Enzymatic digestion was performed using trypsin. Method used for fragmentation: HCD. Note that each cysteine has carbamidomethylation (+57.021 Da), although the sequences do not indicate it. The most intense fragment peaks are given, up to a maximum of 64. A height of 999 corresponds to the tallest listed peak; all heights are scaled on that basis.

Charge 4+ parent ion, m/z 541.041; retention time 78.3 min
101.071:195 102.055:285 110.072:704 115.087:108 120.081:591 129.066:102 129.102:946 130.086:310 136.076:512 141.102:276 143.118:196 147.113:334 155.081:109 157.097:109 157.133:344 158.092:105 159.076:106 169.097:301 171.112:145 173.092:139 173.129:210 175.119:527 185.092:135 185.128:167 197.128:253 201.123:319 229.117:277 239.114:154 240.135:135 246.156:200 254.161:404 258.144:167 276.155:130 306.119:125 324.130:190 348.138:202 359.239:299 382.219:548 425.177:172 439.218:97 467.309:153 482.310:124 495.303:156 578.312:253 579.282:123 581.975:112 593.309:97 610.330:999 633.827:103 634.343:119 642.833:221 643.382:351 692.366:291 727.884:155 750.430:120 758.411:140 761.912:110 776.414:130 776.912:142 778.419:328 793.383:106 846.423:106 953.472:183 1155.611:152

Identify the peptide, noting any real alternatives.
RPQIDPAVEGFIRDKYEK - 99%

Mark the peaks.
147.113	y1
276.155	y2
439.218	y3
1155.611	y9
578.312	y9^2
642.833	y10^2
692.366	y11^2
727.884	y12^2
776.414	y13^2
254.161	b2
382.219	b3
495.303	b4
610.330	b5
778.419	b7
129.102	y1-H2O
130.086	y1-NH3
258.144	y2-H2O
633.827	y10-H2O^2
593.309	b5-NH3
467.309	a4
750.430	a7
101.071	immonium Q
102.055	immonium E
120.081	immonium F
136.076	immonium Y
776.912	y13^2 13C

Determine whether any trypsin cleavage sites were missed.
The sequence shows 2: after R13 and K15.

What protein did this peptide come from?
Stromal membrane-associated protein 2 (SMAP2, Q8WU79), residues 103 to 120.